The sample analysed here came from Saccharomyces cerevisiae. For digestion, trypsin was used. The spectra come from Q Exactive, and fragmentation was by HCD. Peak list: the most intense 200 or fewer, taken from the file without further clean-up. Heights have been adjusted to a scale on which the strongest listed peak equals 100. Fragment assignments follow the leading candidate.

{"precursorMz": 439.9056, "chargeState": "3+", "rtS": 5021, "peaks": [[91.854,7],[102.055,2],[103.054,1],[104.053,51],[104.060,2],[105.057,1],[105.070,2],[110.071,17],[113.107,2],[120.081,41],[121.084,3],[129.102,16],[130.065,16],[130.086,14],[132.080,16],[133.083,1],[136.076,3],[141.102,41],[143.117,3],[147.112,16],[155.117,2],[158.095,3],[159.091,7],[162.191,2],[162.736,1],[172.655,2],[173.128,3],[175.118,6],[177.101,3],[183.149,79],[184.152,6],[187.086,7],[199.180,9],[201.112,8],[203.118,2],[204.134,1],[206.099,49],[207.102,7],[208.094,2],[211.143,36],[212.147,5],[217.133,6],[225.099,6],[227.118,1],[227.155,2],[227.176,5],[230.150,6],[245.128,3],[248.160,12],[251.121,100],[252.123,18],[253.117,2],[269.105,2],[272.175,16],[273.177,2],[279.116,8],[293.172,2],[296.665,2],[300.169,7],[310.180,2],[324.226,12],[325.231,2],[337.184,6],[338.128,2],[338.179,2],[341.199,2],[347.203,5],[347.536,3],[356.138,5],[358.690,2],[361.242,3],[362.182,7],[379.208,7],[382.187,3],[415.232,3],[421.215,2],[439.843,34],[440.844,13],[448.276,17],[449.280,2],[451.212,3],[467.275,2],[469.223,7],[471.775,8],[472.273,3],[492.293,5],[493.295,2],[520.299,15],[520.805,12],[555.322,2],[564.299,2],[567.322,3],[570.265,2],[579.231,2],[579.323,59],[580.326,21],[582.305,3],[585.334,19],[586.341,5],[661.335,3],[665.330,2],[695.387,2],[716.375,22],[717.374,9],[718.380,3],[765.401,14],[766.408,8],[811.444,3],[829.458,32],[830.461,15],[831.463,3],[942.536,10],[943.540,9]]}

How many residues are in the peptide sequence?
11 amino acid residues.

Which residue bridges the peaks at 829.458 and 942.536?
A residue mass of 113.084, that of leucine or isoleucine (L/I), matches the observed gap of 113.078.

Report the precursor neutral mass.
1316.695 Da, the result of (m/z minus 1.00728) times 3.

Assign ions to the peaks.
y1: 147.112
y2: 248.160
y3: 361.242
y4: 448.276
y5: 585.334
y5 2+: 293.172
y6: 716.375
y6 2+: 358.690
y7: 829.458
y7 2+: 415.232
y8: 942.536
y8 2+: 471.775
y9 2+: 520.299
y9 3+: 347.203
b2: 279.116
y1-H2O: 129.102
y1-NH3: 130.086
y2-H2O: 230.150
y5-H2O: 567.322
y7-H2O: 811.444
a2: 251.121
int. PL-CO: 183.149
int. LL-CO: 199.180
int. PL: 211.143
int. FP-CO: 217.133
int. HS: 225.099
int. LL: 227.176
int. FP: 245.128
int. MH: 269.105
int. PLL: 324.226
int. MHS-H2O: 338.128
int. HSL: 338.179
int. MHS: 356.138
int. LMH: 382.187
int. LMHS: 469.223
imm. M: 104.053
imm. H: 110.071
imm. F: 120.081
imm. M iso1: 105.057
imm. F iso1: 121.084
int. PL-CO iso1: 184.152
int. PL iso1: 212.147
a2 iso1: 252.123
int. PLL iso1: 325.231
y9 3+ iso1: 347.536
y4 iso1: 449.280
y8 2+ iso1: 472.273
y9 2+ iso1: 520.805
y5 iso1: 586.341
y6 iso1: 717.374
y6 iso2: 718.380
y7 iso1: 830.461
y7 iso2: 831.463
y8 iso1: 943.540

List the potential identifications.
MFPLLMHSLTK
Probability correct: 0.99